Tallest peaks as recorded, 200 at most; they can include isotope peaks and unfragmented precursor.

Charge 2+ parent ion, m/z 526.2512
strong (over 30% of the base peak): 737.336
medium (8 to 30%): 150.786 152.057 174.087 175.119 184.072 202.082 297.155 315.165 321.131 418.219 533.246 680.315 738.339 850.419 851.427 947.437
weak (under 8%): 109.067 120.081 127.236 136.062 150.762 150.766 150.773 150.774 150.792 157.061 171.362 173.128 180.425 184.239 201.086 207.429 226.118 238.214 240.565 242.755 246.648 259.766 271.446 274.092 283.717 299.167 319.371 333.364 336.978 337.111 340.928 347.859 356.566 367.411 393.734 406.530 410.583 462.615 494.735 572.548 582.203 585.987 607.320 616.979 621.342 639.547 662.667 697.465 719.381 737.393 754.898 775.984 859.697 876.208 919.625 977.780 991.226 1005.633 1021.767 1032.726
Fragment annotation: 175.12 y1 +R, 418.22 y3 +GW, 533.25 y4 +D, 680.32 y5 +F, 737.34 y6 +G, 850.42 y7 +I, 202.08 b2 +NS, 315.17 b3 +I, 184.07 b2-H2O, 297.16 b3-H2O, 174.09 a2, 120.08 immonium F, 738.34 y6 isotope, 851.43 y7 isotope
Possible peptides:
  NSIGFDGWR 99%
Modified residues: none
Monoisotopic mass: 1050.4883 Da
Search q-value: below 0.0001
Taxon: Chlamydomonas reinhardtii
Residues the ladder does not order: N1-S2, G7-W8

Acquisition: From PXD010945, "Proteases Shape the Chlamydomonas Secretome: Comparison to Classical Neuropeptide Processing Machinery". organism=Chlamydomonas reinhardtii. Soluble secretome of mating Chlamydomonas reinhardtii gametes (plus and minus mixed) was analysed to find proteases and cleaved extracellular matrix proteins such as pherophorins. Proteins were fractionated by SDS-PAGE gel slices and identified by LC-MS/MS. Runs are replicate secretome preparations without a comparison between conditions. Experimental condition: material: soluble secretome of mating gametes; extract: SDS-PAGE gel slice, tryptic digest. The protease here was trypsin. Spectra were acquired on Orbitrap Fusion.